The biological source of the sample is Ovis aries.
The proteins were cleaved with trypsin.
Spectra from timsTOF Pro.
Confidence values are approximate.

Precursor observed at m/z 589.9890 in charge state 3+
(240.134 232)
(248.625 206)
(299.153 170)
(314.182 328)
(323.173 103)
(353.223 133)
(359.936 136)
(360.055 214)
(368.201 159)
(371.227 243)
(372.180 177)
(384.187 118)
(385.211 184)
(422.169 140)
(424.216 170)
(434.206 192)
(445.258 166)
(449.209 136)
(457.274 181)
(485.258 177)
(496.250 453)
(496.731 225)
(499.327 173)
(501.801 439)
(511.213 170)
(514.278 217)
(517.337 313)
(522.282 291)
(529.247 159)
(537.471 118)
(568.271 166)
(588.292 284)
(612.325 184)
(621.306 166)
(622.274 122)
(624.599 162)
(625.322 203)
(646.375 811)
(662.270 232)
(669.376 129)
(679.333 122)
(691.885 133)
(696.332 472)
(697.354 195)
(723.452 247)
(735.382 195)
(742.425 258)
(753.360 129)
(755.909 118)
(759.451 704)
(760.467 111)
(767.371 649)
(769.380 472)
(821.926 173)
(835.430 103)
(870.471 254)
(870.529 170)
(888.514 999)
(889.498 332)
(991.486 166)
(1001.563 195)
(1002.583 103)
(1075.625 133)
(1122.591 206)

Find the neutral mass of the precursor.
M = (m/z − 1.00728) × 3 = 1766.945 Da.

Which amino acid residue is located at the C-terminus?
K, that is, lysine.

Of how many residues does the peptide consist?
15 amino acid residues.

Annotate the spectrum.
517.34 = y4, 646.38 = y5 +E, 759.45 = y6 +L, 888.51 = y7 +E, 240.13 = b2 +[Gln->pyro-Glu]-QK, 496.25 = b4 +QQ, 248.63 = b4^2+, 696.33 = b6 +EA, 767.37 = b7 +A, 384.19 = b7^2+, 1122.59 = b10 +LEL, 499.33 = y4-H2O, 742.43 = y6-NH3, 371.23 = y6-H2O^2+, 691.89 = y12-H2O^2+, 755.91 = y13-H2O^2+, 991.49 = b9-H2O, 496.73 = b9-NH3^2+, 385.21 = EAAL internal, 485.26 = LELE internal

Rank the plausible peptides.
[Gln->pyro-Glu]-QKQQEAALELEELKK, probability 0.99

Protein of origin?
Caldesmon 1 (CALD1, A0AC11AMB6), residues 547 to 561; it is shared, with other genes numbering 1.

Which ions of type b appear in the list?
b2, b4, b6, b7 and b10.

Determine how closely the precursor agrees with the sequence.
Theoretical m/z = 589.9878, thus error = +2.1 ppm.

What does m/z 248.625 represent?
The peak at m/z 248.625 comes from b4^2+, that is, the first 4 residues (QKQQ), charge 2+.